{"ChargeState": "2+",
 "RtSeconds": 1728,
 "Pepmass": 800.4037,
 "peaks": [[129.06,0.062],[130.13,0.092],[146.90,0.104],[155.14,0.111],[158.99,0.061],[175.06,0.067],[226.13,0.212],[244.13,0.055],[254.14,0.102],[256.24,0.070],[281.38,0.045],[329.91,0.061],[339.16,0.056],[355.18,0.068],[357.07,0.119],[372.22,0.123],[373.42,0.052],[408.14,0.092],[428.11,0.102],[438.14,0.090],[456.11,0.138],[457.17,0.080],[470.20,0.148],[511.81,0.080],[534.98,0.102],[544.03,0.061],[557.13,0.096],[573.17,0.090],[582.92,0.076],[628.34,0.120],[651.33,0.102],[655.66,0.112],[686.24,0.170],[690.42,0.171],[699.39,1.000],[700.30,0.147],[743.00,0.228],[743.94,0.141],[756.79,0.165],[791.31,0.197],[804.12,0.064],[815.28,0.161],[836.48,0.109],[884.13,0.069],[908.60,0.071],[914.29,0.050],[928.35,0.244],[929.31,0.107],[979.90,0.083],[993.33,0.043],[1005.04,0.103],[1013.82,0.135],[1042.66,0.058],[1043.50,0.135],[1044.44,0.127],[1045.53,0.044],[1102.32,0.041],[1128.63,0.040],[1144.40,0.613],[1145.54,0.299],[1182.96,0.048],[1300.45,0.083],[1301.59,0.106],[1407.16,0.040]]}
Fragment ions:
  699.39 y13++
  1144.40 y10
  1145.54 y10 M+1
  928.35 y8
  743.00 y14++
  791.31 precursor-H2O++
  690.42 y13-H2O++
  686.24 y6
  815.28 y7
  456.11 b5
  1043.50 y9
  372.22 y3
  357.07 b4
  929.31 y8 M+1
  146.90 y1
  428.11 a5
  557.13 b6
  408.14 y7++
  438.14 b5-H2O
  1300.45 y12
  355.18 y3-NH3
  175.06 a2
  129.06 y1-H2O
  339.16 b4-H2O
  914.29 b9
Rank 1: DSPGVTDLEASRPQK - 0.99
Calculated monoisotopic mass: 1598.7900 Da; Error: +1.8 ppm; Explained intensity: 57%; Cleavages seen: 11 of 14; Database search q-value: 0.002

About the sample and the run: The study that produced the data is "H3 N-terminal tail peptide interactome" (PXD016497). The biological source of the sample is Xenopus laevis. Conditions of this sample: material: egg extract; extract: biotinylated H3.3 N-terminal tail peptide pull-down, streptavidin beads. The enzyme used for digestion was trypsin. Acquired on Orbitrap Fusion with HCD. MS2 resolution: low (0.5 m/z tolerance).